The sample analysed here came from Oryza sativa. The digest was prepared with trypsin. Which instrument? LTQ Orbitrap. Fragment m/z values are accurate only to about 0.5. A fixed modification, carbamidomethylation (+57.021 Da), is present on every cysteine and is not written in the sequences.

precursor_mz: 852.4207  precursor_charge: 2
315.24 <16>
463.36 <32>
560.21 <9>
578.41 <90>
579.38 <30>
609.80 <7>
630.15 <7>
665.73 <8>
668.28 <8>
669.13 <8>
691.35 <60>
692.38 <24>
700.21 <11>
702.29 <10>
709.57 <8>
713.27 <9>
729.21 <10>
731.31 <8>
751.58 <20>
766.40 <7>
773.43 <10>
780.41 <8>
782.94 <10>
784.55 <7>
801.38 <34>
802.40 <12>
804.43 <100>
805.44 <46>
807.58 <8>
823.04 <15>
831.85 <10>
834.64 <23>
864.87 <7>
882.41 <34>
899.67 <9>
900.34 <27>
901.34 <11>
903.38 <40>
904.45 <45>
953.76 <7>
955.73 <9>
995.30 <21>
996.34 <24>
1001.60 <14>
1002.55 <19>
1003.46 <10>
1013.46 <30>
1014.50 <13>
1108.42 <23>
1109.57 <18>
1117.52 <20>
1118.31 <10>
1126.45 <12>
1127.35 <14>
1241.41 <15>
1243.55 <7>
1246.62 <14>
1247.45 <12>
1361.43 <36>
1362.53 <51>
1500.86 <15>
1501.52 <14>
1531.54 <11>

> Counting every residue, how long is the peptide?
The peptide is 17 residues long.

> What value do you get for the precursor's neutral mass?
Multiplying (m/z − 1.00728) by 2 gives a neutral mass of 1702.827 Da.

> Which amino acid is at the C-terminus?
K, lysine.

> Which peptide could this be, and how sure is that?
TAGIDEDVVLLDSGDGK
Estimated confidence: very high, 99%

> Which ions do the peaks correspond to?
315.24: a4 | 463.36: y5 | 560.21: y6-H2O | 578.41: y6 | 579.38: y6 13C | 691.35: y7 | 692.38: y7 13C | 702.29: b7 | 766.40: y15++ | 801.38: b8 | 802.40: b8 13C | 804.43: y8 | 805.44: y8 13C | 882.41: b9-H2O | 900.34: b9 | 901.34: b9 13C | 903.38: y9 | 1002.55: y10 | 1003.46: y10 13C | 1013.46: b10 | 1014.50: b10 13C | 1117.52: y11 | 1126.45: b11 | 1241.41: b12 | 1246.62: y12 | 1247.45: y12 13C | 1361.43: y13 | 1500.86: b15 | 1531.54: y15

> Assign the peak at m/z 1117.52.
m/z 1117.52 = y11; the last 11 residues (DVVLLDSGDGK), charge 1+.